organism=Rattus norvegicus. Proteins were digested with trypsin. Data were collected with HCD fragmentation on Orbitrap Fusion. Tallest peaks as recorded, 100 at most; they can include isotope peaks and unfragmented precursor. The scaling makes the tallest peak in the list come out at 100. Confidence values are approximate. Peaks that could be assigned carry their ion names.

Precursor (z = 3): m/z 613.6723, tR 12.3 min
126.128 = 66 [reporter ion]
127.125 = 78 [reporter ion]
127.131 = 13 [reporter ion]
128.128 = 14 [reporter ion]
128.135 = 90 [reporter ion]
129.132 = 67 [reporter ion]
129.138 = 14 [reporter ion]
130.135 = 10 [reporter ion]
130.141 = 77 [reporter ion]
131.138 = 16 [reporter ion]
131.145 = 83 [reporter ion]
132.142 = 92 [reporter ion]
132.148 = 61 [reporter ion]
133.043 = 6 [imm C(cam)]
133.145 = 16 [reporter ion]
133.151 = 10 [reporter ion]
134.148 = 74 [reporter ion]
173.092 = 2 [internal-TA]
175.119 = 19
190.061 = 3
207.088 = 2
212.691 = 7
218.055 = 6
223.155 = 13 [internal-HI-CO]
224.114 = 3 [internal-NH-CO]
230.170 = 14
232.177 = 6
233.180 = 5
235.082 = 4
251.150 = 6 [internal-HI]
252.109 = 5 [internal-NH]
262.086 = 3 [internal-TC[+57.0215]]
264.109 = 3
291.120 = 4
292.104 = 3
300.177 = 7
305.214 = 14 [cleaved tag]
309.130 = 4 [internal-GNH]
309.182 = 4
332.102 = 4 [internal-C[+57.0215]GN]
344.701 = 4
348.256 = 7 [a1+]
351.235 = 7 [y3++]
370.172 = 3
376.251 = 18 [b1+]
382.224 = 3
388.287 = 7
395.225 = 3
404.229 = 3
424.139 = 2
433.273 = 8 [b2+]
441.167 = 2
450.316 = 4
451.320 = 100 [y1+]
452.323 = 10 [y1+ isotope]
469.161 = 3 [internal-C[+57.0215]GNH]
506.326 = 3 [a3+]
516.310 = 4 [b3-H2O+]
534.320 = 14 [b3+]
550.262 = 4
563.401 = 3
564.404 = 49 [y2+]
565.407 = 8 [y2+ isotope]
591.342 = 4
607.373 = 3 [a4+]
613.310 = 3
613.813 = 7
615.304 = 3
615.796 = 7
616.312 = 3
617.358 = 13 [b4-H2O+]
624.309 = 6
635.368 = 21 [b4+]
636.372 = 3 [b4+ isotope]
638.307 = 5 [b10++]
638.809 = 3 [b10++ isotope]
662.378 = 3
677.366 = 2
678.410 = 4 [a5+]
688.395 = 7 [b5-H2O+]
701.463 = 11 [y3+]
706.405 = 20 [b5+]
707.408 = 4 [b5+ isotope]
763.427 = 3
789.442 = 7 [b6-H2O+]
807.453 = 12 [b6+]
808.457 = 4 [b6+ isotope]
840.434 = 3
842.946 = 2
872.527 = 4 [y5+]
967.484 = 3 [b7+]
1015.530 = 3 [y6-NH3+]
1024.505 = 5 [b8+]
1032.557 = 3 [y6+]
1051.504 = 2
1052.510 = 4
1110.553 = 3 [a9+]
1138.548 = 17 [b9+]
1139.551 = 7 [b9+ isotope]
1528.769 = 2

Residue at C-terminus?
Lysine [K].

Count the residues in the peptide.
A total of 12 residues.

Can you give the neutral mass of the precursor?
It comes to 1837.995 Da, via (m/z − 1.00728) × 3.

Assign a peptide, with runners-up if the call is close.
[+304.2071]-AGTTATC[+57.0215]GNHIK[+304.2071] (secure, 99%)

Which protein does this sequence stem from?
Coronin-7 (Coro7, O35828), residues 28 to 39 (not unique: other genes encoding it, 1).

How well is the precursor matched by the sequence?
The deviation from the calculated m/z of 613.6728 is -0.8 ppm.

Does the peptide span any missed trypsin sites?
Missed sites: 0.

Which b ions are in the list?
b1, b2, b3, b4, b5, b6, b7, b8, b9 and b10.